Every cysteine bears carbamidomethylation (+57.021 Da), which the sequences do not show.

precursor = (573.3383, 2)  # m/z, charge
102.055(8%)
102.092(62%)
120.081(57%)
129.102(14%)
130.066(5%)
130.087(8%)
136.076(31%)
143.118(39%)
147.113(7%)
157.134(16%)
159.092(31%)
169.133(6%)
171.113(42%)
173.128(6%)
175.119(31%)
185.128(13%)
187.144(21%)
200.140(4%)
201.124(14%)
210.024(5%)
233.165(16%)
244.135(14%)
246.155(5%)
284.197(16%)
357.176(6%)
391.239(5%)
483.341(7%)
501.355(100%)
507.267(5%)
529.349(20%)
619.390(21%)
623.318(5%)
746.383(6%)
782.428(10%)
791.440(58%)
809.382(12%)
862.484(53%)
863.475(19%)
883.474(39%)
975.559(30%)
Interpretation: AVLAGDFLLAR
Confidence: firm, 99%
Molecular formula: C53H88N14O14
Mass error: +1.4 ppm
Bonds covered: 6 of 10
Precursor neutral mass: 1144.662 Da
Order not fixed by the main ion series: A1-V2, G5-D6, F7-L9
Fragment matches: 175.119: y1+; 246.155: y2+; 619.390: y5+; 791.440: y7+; 862.484: y8+; 975.559: y9+; 171.113: b2+; 284.197: b3+; 143.118: a2+; 157.134: int(LA-CO); 185.128: int(LA); 357.176: int(LAGD); 120.081: immonium F

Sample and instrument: The sample material stems from Trypanosoma brucei. The sample: material: cells; time: bloodstream form. The proteins underwent trypsin digestion. Tandem mass spectra were obtained on Q Exactive. Note that fragments of known charge are reported as if singly charged.